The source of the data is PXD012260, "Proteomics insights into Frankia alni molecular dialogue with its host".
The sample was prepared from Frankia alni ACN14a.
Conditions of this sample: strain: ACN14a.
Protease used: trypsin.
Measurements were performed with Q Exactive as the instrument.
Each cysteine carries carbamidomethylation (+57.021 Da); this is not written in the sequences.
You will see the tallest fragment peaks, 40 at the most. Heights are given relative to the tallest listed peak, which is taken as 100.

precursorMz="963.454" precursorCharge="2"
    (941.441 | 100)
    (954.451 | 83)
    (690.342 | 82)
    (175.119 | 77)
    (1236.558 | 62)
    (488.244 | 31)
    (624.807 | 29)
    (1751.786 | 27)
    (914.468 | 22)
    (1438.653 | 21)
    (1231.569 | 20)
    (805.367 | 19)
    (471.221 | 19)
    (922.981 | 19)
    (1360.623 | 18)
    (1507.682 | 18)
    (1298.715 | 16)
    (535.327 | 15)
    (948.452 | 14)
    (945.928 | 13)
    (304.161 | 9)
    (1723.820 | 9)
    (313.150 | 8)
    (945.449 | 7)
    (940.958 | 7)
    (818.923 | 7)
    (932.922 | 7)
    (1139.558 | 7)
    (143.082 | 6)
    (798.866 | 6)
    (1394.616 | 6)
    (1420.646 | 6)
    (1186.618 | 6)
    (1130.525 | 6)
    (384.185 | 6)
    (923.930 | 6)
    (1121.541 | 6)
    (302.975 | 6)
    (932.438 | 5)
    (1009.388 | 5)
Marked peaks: 175.119 -> y1+ +R; 304.161 -> y2+ +E; 488.244 -> y4+ +PS; 690.342 -> y6+ +TT; 805.367 -> y7+ +D; 624.807 -> y10++ +TWR; 143.082 -> b2+ +AA; 1121.541 -> b10+; 1236.558 -> b11+ +D; 1438.653 -> b13+ +TT; 1751.786 -> b16+ +PSE; 471.221 -> y4-NH3+; 1130.525 -> y9-NH3+; 1231.569 -> y10-NH3+; 1360.623 -> y11-NH3+; 1507.682 -> y12-NH3+; 313.150 -> b4-H2O+; 384.185 -> b5-H2O+; 1420.646 -> b13-H2O+; 954.451 -> p-H2O++
Assignment: AASTAFETWRDTTPSER
Conf.: fairly high
Close rivals: none found
Modifications: none; Chemical formula: C82H124N24O30; Matched intensity: 66%; Cleavages seen: 7 of 16; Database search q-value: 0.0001; Source protein: Aldehyde dehydrogenase (FRAAL6022, Q0RD28); Position in protein: 50-66; Neutral mass: 1924.893 Da; Stretches of unproven order: S3-E7, T8-R10, P14-S15